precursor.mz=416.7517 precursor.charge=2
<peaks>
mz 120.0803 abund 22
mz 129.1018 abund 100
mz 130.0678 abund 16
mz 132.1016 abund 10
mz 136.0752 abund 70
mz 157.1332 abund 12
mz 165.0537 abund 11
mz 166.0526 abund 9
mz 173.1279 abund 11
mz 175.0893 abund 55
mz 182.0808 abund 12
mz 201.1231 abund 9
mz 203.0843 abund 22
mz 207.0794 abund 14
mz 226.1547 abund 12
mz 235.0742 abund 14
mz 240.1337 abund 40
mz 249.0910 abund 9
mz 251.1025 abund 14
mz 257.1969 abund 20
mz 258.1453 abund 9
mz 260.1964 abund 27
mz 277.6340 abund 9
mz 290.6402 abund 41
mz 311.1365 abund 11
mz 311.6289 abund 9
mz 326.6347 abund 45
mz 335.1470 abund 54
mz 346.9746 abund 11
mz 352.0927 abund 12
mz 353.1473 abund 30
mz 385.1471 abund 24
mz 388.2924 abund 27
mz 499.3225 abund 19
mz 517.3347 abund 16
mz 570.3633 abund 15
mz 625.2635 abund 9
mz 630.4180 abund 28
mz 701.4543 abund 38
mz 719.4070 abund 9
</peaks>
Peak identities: 132.1016: y1 +L, 260.1964: y2 +K, 388.2924: y3 +K, 517.3347: y4 +E, 630.4180: y5 +L, 701.4543: y6 +A, 203.0843: b2 +MA, 499.3225: y4-18, 175.0893: a2
Match: MALEKKL
Confidence: 99%
Calculated monoisotopic mass: 831.4888 Da
Precursor error: +0.0 ppm
Source protein: Ferritin light chain (FTL, P02792)
Protein positions: 101-107
Precursor neutral mass: 831.489 Da
Specificity: one end was not made by the enzyme
Order not fixed by the main ion series: none

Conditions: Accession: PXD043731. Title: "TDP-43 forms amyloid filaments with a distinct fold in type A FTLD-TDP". The sample under study is from Homo sapiens. The peptides result from digestion with chymotrypsin. Spectra were acquired by HCD fragmentation; the instrument was Orbitrap Eclipse.